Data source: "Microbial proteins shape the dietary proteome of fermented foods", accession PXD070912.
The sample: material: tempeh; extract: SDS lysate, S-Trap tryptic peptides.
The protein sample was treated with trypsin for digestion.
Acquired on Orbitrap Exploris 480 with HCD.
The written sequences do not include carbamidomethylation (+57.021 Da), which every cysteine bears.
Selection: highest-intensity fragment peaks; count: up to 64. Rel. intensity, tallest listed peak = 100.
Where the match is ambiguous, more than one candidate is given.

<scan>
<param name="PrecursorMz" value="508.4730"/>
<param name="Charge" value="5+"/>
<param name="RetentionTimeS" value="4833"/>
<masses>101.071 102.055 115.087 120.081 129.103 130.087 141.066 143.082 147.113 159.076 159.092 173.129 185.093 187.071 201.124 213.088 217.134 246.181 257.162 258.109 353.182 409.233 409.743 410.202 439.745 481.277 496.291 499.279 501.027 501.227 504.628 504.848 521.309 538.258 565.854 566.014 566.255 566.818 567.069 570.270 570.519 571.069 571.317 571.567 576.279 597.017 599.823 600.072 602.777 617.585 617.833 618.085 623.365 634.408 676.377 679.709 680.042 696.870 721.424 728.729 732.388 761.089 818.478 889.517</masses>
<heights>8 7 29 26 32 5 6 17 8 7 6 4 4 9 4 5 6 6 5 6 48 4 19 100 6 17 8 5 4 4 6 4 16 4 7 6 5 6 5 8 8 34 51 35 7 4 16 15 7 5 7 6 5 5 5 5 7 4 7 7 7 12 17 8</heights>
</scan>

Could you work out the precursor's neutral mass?
Neutral mass = 5 × (m/z − 1.00728) = 2537.329 Da.

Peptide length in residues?
22 residues long.

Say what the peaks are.
129.103 [y1-H2O+], 115.087 [a2+], 120.081 [immonium F], 409.743 [y7++], 143.082 [b2+], 818.478 [y7+], 521.309 [y4+], 761.089 [y19+++], 147.113 [y1+], 101.071 [immonium Q], 889.517 [y8+], 721.424 [y6+], 680.042 [y17+++ 13C], 565.854 [y10++], 728.729 [y18+++], 258.109 [b3+], 246.181 [y2+], 159.092 [immonium W], 623.365 [y11++], 679.709 [y17+++], 130.087 [y1-NH3+]

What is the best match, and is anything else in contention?
AADPFAKKDWYDIKAPSLFQVK
Certainty: 99%